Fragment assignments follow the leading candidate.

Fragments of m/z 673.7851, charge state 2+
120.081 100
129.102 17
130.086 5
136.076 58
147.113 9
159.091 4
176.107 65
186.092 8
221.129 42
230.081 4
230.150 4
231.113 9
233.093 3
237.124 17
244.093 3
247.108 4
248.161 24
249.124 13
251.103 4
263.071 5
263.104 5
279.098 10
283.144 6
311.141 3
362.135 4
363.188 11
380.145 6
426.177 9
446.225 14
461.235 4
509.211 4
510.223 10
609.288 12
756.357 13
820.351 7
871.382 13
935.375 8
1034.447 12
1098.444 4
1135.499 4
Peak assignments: {"147.11": "y1", "248.16": "y2", "363.19": "y3", "510.22": "y4", "820.35": "y6", "935.38": "y7", "1098.44": "y8", "249.12": "b2", "129.10": "y1-H2O", "130.09": "y1-NH3", "230.15": "y2-H2O", "446.23": "y4-CH4SO", "609.29": "y5-CH4SO", "756.36": "y6-CH4SO", "871.38": "y7-CH4SO", "1034.45": "y8-CH4SO", "1135.50": "y9-CH4SO", "231.11": "b2-H2O", "221.13": "a2", "251.10": "internal YD-CO", "263.07": "internal M[Oxidation]D", "263.10": "internal DF", "279.10": "internal YD", "283.14": "internal FY-CO", "311.14": "internal FY", "362.14": "internal TYD-H2O", "380.15": "internal TYD", "120.08": "imm F", "136.08": "imm Y"}
Best match: FTYDFYM[Oxidation]DTK
Posterior probability: 0.99
Could also be: none in contention
PTMs: oxidation on M7; Bonds covered: 7 of 9; Species: Treponema denticola; Measured neutral mass: 1345.556 Da; Residues the ladder does not order: F1-T2, F5-Y6

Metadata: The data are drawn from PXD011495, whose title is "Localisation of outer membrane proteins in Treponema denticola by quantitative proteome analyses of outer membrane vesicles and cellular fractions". The sample derives from Treponema denticola ATCC 35405. The digest was prepared with trypsin. Instrument used: Q Exactive. Fragmentation used: HCD.